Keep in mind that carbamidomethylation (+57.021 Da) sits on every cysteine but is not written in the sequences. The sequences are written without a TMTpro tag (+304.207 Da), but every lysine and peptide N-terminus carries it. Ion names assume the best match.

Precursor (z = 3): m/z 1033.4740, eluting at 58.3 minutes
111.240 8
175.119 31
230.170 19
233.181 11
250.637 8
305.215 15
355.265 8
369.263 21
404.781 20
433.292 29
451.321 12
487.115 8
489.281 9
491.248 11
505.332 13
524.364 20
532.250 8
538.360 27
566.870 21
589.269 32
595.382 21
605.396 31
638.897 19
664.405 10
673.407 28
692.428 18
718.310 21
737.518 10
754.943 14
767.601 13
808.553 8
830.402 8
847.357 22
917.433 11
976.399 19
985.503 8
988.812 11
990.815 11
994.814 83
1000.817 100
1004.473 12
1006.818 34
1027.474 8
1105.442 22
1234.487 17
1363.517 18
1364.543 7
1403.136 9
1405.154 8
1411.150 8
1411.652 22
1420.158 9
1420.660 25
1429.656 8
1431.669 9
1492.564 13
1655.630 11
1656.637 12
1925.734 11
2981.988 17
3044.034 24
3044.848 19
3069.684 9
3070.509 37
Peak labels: y1 175.119; intact tag 305.215; b1^2+ 369.263; b2^2+ 404.781; b3^2+ 433.292; y6 532.250; b5^2+ 538.360; b6^2+ 566.870; y7 589.269; b7^2+ 595.382; b8^2+ 638.897; b9-H3PO4^2+ 673.407; y8 718.310; b1 737.518; b10-H3PO4^2+ 754.943; b2 808.553; y9 847.357; y10 976.399; p-H3PO4^3+ 1000.817; p-H2O^3+ 1027.474; y11 1105.442; y12 1234.487; y13 1363.517; y14 1492.564; y15 1655.630; y15 iso1 1656.637; y19-H3PO4 1925.734
What it could be:
* KAGPLGGSS(+79.97)YEEEEEEEGGGGGER (fairly high)
Monoisotopic mass: 3097.4010 Da | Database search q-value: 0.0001 | From protein: Nectin-1 (Nectin1, Q9JKF6) | Protein's organism: Mus musculus | Neutral mass: 3097.400 Da

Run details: The material is from Mus musculus. Digestion enzyme: trypsin. MS instrument: Orbitrap Fusion | fragmentation: HCD.